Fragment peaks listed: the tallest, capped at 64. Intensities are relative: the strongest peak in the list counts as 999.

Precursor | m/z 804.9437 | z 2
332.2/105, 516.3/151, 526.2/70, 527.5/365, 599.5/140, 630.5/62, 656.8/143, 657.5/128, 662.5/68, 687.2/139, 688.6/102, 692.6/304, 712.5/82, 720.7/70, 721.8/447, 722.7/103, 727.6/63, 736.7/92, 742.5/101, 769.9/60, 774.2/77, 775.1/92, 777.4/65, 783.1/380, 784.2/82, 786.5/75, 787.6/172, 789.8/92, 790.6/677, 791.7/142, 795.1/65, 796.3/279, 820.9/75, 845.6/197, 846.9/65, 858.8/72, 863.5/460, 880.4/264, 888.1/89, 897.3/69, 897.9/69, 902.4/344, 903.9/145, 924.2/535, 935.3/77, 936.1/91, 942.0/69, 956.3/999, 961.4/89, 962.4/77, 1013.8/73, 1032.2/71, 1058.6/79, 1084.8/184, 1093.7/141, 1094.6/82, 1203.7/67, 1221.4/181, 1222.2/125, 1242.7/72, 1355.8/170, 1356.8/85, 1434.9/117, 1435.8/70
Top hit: HVIFNTPQRPLMR (very strong)
Modifications: none; Monoisotopic mass: 1607.8719 Da; Explained intensity: 19%; Backbone bonds with an ion: 6 of 12; Precursor neutral mass: 1607.873 Da; Order taken from the database: F4-T6, P7-R9, P10-M12
Fragment matches:
332.2/105 <b3-H2O>, 516.3/151 <y4>, 526.2/70 <?>, 527.5/365 <?>, 599.5/140 <?>, 630.5/62 <y10²⁺>, 656.8/143 <?>, 657.5/128 <?>, 662.5/68 <?>, 687.2/139 <y11²⁺>, 688.6/102 <?>, 692.6/304 <?>, 712.5/82 <b6>, 720.7/70 <?>, 721.8/447 <?>, 722.7/103 <?>, 727.6/63 <?>, 736.7/92 <y12²⁺>, 742.5/101 <?>, 769.9/60 <?>, 774.2/77 <?>, 775.1/92 <?>, 777.4/65 <?>, 783.1/380 <?>, 784.2/82 <?>, 786.5/75 <?>, 787.6/172 <?>, 789.8/92 <?>, 790.6/677 <?>, 791.7/142 <?>, 795.1/65 <?>, 796.3/279 <p-H2O²⁺>, 820.9/75 <?>, 845.6/197 <?>, 846.9/65 <?>, 858.8/72 <?>, 863.5/460 <?>, 880.4/264 <y7-NH3>, 888.1/89 <?>, 897.3/69 <?>, 897.9/69 <?>, 902.4/344 <?>, 903.9/145 <?>, 924.2/535 <?>, 935.3/77 <?>, 936.1/91 <?>, 942.0/69 <?>, 956.3/999 <?>, 961.4/89 <?>, 962.4/77 <?>, 1013.8/73 <?>, 1032.2/71 <?>, 1058.6/79 <?>, 1084.8/184 <?>, 1093.7/141 <b9>, 1094.6/82 <b9 M+1>, 1203.7/67 <?>, 1221.4/181 <?>, 1222.2/125 <?>, 1242.7/72 <y10-NH3>, 1355.8/170 <y11-NH3>, 1356.8/85 <y11-NH3 M+1>, 1434.9/117 <b12>, 1435.8/70 <b12 M+1>

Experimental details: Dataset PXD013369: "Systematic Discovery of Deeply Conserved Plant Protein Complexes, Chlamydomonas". Species: Chlamydomonas reinhardtii. Sample details: run type: fraction series; strain: UTEX 2337 (cell wall-less); material: whole cells; extract: nuclear extract (CelLytic PN kit); method: size exclusion fractionation (BioSep-SEC-s4000), Orbitrap Fusion; fraction: 27. The enzyme used for digestion was trypsin. Fragment m/z values are accurate only to about 0.5.